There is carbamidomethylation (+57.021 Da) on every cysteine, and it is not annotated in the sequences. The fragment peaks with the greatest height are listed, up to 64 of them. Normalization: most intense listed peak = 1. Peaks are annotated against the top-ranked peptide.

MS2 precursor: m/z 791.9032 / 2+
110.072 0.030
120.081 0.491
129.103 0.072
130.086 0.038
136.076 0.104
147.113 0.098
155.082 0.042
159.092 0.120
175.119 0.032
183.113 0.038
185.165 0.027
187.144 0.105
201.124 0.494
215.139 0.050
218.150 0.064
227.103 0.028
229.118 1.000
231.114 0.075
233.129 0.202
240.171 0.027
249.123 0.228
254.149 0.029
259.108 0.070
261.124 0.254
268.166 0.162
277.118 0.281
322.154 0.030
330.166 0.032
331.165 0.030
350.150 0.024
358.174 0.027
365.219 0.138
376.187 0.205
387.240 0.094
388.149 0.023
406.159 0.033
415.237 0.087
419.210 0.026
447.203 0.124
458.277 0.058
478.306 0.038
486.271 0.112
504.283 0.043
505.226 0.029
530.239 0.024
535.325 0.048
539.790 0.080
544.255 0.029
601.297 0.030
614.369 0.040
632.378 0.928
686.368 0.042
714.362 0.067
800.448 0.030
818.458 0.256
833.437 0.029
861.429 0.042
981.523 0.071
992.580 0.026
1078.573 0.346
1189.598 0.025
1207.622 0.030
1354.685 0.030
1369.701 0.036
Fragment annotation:
m/z 147.113: y1 +K
m/z 218.150: y2 +A
m/z 365.219: y3 +F
m/z 478.306: y4 +L
m/z 535.325: y5 +G
m/z 632.378: y6 +P
m/z 818.458: y7 +W
m/z 981.523: y8 +Y
m/z 1078.573: y9 +P
m/z 539.790: y9^2
m/z 1207.622: y10 +E
m/z 1354.685: y11 +F
m/z 229.118: b2 +VE
m/z 376.187: b3 +F
m/z 505.226: b4 +E
m/z 129.103: y1-H2O
m/z 130.086: y1-NH3
m/z 1189.598: y10-H2O
m/z 358.174: b3-H2O
m/z 201.124: a2
m/z 155.082: int(PG)
m/z 227.103: int(EP)
m/z 233.129: int(PY-CO)
m/z 249.123: int(EF-CO)
m/z 259.108: int(EF-H2O)
m/z 261.124: int(PY)
m/z 268.166: int(PGL)
m/z 277.118: int(EF)
m/z 322.154: int(YW-CO)
m/z 350.150: int(YW)
m/z 388.149: int(EFE-H2O)
m/z 406.159: int(EFE)
m/z 415.237: int(PGLF)
m/z 447.203: int(PYW)
m/z 486.271: int(PGLFA)
m/z 544.255: int(PYWP)
m/z 714.362: int(PYWPGL)
m/z 120.081: immonium F
m/z 136.076: immonium Y
m/z 159.092: immonium W
Putative IDs:
1) VEFEPYWPGLFAK (0.99)
PTMs: none
Elemental formula: C80H107N15O19
Calculated mass: 1581.7868 Da
Precursor error: +3.2 ppm
Bond coverage: 11 of 12
Organism: Caenorhabditis elegans

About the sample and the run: The study's record names Caenorhabditis elegans and Homo sapiens. The proteins were cleaved with trypsin. Measured on Q Exactive HF (HCD).